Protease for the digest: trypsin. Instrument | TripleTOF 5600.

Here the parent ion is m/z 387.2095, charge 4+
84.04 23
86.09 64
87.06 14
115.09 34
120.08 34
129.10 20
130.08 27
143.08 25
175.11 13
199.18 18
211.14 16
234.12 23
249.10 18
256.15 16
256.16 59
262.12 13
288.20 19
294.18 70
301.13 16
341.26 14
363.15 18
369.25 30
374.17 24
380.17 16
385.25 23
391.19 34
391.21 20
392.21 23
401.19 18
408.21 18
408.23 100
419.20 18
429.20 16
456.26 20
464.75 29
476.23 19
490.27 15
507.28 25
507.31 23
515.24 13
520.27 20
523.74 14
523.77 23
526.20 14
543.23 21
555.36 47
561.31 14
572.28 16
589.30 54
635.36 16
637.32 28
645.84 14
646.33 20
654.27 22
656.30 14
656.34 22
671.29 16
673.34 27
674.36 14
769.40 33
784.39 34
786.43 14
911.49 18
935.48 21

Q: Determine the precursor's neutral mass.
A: Multiplying (m/z − 1.00728) by 4 gives a neutral mass of 1544.809 Da.

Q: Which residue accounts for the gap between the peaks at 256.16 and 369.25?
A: The peaks are 113.09 apart, matching leucine or isoleucine (L/I) with residue mass 113.08.

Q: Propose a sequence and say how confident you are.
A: AALLNQHYQVNFK
Posterior probability: 0.99
Close rivals: none

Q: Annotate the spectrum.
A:
- imm L/I, 86.09
- imm N, 87.06
- a2, 115.09
- imm F, 120.08
- b3, 256.16
- y2, 294.18
- a4, 341.26
- b4, 369.25
- int. NQH, 380.17
- y3, 408.23
- y4-NH3, 490.27
- b9^2, 520.27
- y8-NH3^2, 523.77
- int. NQHY, 543.23
- y9^2, 589.30
- y5, 635.36
- y10-NH3^2, 637.32
- y10^2, 645.84
- b8, 911.49
- y7, 935.48

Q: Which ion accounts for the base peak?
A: It is y3 at m/z 408.23: the last 3 residues (NFK), charge 1+.

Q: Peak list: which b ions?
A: b3, b4, b8 and b9.